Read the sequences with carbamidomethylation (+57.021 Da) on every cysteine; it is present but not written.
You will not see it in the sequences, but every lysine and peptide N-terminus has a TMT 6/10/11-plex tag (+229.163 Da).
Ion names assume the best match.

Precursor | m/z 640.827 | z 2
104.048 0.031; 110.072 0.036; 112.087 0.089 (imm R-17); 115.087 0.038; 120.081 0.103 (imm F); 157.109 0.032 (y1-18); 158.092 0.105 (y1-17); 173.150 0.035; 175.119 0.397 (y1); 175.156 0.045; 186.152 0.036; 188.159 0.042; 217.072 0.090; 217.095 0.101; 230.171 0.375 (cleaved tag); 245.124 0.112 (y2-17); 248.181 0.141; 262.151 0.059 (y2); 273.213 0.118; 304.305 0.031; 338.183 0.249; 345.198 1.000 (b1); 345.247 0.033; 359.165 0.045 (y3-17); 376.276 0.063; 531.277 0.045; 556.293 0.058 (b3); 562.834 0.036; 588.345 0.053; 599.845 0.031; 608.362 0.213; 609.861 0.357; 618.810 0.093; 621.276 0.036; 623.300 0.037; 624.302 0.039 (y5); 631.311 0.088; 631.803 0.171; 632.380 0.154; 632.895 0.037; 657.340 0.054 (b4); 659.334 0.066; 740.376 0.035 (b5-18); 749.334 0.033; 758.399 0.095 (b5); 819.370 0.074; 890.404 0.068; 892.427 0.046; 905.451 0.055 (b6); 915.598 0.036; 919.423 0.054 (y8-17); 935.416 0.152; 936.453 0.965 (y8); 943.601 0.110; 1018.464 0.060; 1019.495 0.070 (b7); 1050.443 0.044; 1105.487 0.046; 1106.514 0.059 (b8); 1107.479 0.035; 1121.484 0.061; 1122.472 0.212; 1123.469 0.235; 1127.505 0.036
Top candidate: DPNTTFNSR
Estimated confidence: 0.99
Chemical formula: C51[13C]4H86N15[15N]O19
Bonds covered: 7 of 8
Protein: 1-phosphatidylinositol 4,5-bisphosphate phosphodiesterase delta-1 (Plcd1, P10688)
Protein positions: 610-618
Apparently also in the isolation window: DWQCAQSR, 2+, precursor 640.31. Ions: b2 531.277, y5 621.276, b3 659.334, y6 749.334, b4 819.370, b5 890.404, y7 935.416, b6 1018.464, b7 1105.487

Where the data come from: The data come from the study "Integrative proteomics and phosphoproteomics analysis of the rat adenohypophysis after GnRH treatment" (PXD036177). The specimen is from Rattus norvegicus. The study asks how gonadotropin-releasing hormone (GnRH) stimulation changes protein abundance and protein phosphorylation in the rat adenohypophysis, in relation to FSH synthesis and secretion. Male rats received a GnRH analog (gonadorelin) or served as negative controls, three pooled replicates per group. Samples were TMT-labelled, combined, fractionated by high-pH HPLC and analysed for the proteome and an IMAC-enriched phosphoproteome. Sample conditions: material: adenohypophysis; multiplexed conditions: negative control and GnRH (gonadorelin) treated. Proteins were cut into peptides with trypsin. The instrument in this experiment was Q Exactive HF; ions were fragmented by HCD.